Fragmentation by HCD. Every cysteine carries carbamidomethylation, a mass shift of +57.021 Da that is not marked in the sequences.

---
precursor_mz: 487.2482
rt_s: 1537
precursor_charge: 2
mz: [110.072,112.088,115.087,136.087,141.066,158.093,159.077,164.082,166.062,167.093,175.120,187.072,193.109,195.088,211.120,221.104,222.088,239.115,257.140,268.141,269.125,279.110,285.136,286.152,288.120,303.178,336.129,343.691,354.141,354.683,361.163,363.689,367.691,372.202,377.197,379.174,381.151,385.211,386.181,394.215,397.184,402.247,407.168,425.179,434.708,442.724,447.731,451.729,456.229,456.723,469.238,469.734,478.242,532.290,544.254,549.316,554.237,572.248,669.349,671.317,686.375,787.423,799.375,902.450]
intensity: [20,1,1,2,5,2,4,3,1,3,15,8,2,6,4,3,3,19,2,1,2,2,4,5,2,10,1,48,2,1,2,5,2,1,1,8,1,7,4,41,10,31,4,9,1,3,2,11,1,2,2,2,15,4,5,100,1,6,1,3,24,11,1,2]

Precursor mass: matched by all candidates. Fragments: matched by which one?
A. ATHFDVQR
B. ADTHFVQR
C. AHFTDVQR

B fits best. b and y ions that find a matching peak: 8 for A, 16 for B and 8 for C.

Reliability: very strong, 99%
Peak identities: [(549.316, "y4"), (343.691, "y5 2+"), (394.215, "y6 2+"), (402.247, "y3"), (686.375, "y5"), (110.072, "Imm-H"), (239.115, "internal TH"), (175.120, "y1"), (478.242, "p-H2O 2+"), (451.729, "y7 2+"), (787.423, "y6"), (303.178, "y2"), (397.184, "a4"), (425.179, "b4"), (187.072, "b2"), (385.211, "y6-H2O 2+"), (572.248, "b5"), (286.152, "y2-NH3"), (544.254, "a5"), (211.120, "internal TH-CO"), (407.168, "b4-H2O"), (386.181, "internal THF"), (285.136, "internal HF"), (159.077, "a2"), (532.290, "y4-NH3"), (221.104, "internal TH-H2O"), (671.317, "b6"), (442.724, "y7-H2O 2+"), (257.140, "internal HF-CO"), (902.450, "y7"), (158.093, "y1-NH3"), (288.120, "b3"), (354.141, "internal DTH"), (554.237, "b5-H2O"), (799.375, "b7"), (669.349, "y5-NH3"), (112.088, "Imm-R-NH3"), (336.129, "internal DTH-H2O")]